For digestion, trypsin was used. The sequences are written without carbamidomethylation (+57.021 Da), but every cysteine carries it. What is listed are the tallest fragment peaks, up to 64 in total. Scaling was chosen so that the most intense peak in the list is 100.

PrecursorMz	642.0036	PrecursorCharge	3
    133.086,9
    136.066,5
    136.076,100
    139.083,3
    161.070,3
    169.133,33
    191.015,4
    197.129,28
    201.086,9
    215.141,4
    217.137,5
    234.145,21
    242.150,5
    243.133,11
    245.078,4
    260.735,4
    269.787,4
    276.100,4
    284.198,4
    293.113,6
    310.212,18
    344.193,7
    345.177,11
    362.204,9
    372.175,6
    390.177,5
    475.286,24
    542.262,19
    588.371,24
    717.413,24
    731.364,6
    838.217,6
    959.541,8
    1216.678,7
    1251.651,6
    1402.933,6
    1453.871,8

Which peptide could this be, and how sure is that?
{"EAYPVLYEELEILQSK": "99%"}

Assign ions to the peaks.
immonium Y at 136.076; internal PV-CO at 169.133; internal PV at 197.129; b2+ at 201.086; internal EL-CO at 215.141; y2+ at 234.145; internal LQ at 242.150; internal EL at 243.133; internal YE at 293.113; internal PVL at 310.212; y3-H2O+ at 344.193; y3-NH3+ at 345.177; y3+ at 362.204; internal EEL at 372.175; y4+ at 475.286; b5-H2O+ at 542.262; y5+ at 588.371; y6+ at 717.413; internal PVLYEE at 731.364; y8+ at 959.541; y10+ at 1251.651

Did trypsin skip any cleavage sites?
No missed cleavages.

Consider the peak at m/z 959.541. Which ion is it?
The peak at m/z 959.541 is the ion y8+, which here means the last 8 residues (ELEILQSK), charge 1+.

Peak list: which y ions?
y2, y3, y4, y5, y6, y8 and y10.